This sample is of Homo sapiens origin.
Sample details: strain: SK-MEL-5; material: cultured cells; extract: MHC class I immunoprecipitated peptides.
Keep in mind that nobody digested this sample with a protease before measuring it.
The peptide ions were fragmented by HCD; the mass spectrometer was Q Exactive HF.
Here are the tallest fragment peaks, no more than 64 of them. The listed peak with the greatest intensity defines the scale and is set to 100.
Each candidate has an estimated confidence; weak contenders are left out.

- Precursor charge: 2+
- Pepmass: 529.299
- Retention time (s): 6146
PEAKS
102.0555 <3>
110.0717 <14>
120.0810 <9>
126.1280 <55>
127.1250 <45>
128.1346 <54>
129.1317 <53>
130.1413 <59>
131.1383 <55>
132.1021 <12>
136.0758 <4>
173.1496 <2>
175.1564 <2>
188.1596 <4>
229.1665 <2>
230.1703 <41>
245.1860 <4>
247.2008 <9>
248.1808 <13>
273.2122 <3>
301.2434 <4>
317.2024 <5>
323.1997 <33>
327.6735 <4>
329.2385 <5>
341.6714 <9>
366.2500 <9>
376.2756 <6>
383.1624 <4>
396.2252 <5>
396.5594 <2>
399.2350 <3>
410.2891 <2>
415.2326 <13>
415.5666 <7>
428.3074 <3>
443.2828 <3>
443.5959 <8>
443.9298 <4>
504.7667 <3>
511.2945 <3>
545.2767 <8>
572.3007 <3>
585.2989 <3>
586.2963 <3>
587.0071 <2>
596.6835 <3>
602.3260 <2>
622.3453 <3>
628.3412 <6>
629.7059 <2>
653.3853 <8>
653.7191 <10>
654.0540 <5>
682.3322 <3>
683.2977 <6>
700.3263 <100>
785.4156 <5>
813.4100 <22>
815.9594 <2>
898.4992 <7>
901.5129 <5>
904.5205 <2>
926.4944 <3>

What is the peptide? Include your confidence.
REIEGDLLL [95%]

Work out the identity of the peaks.
immonium E 102.0555, y1 132.1021, y2 245.1860, b3 399.2350, b5 585.2989, b6-17 683.2977, b6 700.3263, a7 785.4156, b7 813.4100, a8 898.4992, b8 926.4944

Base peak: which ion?
m/z 700.3263 = b6; the first 6 residues (REIEGD), charge 1+.